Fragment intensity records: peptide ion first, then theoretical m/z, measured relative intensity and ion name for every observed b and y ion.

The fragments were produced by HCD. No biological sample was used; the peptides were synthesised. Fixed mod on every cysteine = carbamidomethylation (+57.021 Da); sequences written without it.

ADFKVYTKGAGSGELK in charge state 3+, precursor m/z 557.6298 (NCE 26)
147.113:3872 = y1, 187.071:1936 = b2, 260.197:7744 = y2, 334.140:645 = b3, 423.738:1936 = y9(2+), 446.261:323 = y4,
462.235:968 = b4, 474.261:1290 = y10(2+), 477.258:645 = b8(2+), 505.769:968 = b9(2+), 533.293:645 = y5, 541.287:1290 = b10(2+),
555.793:4839 = y11(2+), 561.303:2581 = b5, 590.314:3872 = y6, 605.327:9033 = y12(2+), 613.314:1290 = b12(2+), 661.352:1613 = y7,
669.375:4517 = y13(2+), 706.346:6450 = b14(2+), 718.373:10000 = y8, 724.366:1613 = b6, 742.909:3547 = y14(2+), 762.888:1613 = b15(2+),
800.422:968 = y15(2+), 825.414:2258 = b7, 846.468:645 = y9, 953.509:323 = b8

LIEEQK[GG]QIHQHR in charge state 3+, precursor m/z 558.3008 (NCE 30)
175.119:1000 = y1, 227.175:1400 = b2, 289.151:100 = y4(2+), 312.178:800 = y2, 356.218:200 = b3, 440.236:900 = y3,
530.792:600 = y7(2+), 577.295:1500 = y4, 594.821:700 = y8(2+), 659.342:1899 = y9(2+), 690.379:500 = y5, 723.863:10000 = y10(2+),
780.406:2200 = y11(2+), 818.438:600 = y6, 1060.576:200 = y7

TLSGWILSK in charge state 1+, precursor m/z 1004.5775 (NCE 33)
147.113:1898 = y1, 215.139:3418 = b2, 234.145:6201 = y2, 302.171:1393 = b3, 347.229:8101 = y3, 359.193:2405 = b4,
460.313:7720 = y4, 545.272:10000 = b5, 646.392:1772 = y5, 658.356:6074 = b6, 703.414:2532 = y6, 771.440:1266 = b7,
790.446:3418 = y7

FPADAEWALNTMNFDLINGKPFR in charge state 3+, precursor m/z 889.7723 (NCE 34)
175.119:2000 = y1, 210.124:100 = y3(2+), 245.128:1700 = b2, 302.682:100 = y5(2+), 316.166:500 = b3, 322.187:200 = y2,
419.240:4399 = y3, 431.193:1100 = b4, 502.230:500 = b5, 547.335:500 = y4, 604.357:10000 = y5, 631.272:1300 = b6,
718.399:1200 = y6, 817.352:800 = b7, 831.484:600 = y7, 888.389:2100 = b8, 890.464:1801 = y15(2+), 944.568:600 = y8,
1001.473:1100 = b9, 1059.595:700 = y9, 1115.516:500 = b10, 1206.663:300 = y10, 1216.563:400 = b11, 1320.706:500 = y11,
1451.746:200 = y12, 1666.837:100 = y14

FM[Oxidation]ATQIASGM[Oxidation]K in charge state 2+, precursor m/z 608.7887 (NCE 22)
147.113:500 = y1, 294.148:200 = y2, 295.111:4900 = b2, 351.170:900 = y3, 366.148:2400 = b3, 438.202:2100 = y4,
467.196:900 = b4, 509.239:2700 = y5, 535.254:1600 = y10(2+), 595.254:800 = b5, 622.323:1899 = y6, 708.339:1000 = b6,
750.381:1700 = y7, 779.376:600 = b7, 851.429:3000 = y8, 866.408:200 = b8, 922.466:10000 = y9, 1069.502:300 = y10,
1070.464:300 = b10

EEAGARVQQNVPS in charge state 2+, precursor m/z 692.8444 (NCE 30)
203.103:10000 = y2, 259.092:400 = b2, 302.171:300 = y3, 485.241:500 = b9(2+), 542.263:1400 = b10(2+), 591.797:800 = b11(2+),
614.289:200 = b6, 841.416:700 = b8, 969.475:400 = b9, 1083.518:1400 = b10, 1182.586:5000 = b11

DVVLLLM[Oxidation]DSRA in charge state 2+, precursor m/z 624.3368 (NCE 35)
215.103:10000 = b2, 246.156:700 = y2, 314.171:9302 = b3, 333.188:4099 = y3, 354.671:700 = y6(2+), 411.213:400 = y7(2+),
427.255:2500 = b4, 448.215:1300 = y4, 467.755:300 = y8(2+), 517.289:200 = y9(2+), 540.339:500 = b5, 595.250:2900 = y5,
708.334:5898 = y6, 821.419:4600 = y7, 934.503:3000 = y8, 1033.571:1100 = y9

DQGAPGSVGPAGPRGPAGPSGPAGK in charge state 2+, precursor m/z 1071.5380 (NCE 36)
147.113:200 = y1, 204.134:1000 = y2, 244.093:2000 = b2, 275.171:200 = y3, 301.114:6099 = b3, 372.151:1600 = b4,
372.224:1899 = y4, 429.246:1700 = y5, 516.278:300 = y6, 526.226:100 = b6, 613.330:1000 = y7, 670.352:1500 = y8,
687.368:500 = y16(2+), 712.326:300 = b8, 715.879:1500 = y17(2+), 741.389:100 = y9, 765.413:600 = y18(2+), 769.348:200 = b9,
808.929:500 = y19(2+), 837.440:300 = y20(2+), 838.442:400 = y10, 885.966:10000 = y21(2+), 895.463:500 = y11, 921.484:700 = y22(2+),
949.995:1000 = y23(2+), 1014.024:700 = y24(2+), 1148.617:500 = y13, 1205.639:700 = y14, 1276.676:200 = y15, 1373.728:600 = y16,
1430.750:800 = y17

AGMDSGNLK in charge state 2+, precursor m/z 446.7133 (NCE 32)
129.066:1899 = b2, 147.113:4099 = y1, 260.106:400 = b3, 260.197:3701 = y2, 374.240:600 = y3, 375.133:400 = b4,
382.684:900 = y7(2+), 431.261:1600 = y4, 518.293:5298 = y5, 633.320:10000 = y6, 764.361:2100 = y7, 821.382:3301 = y8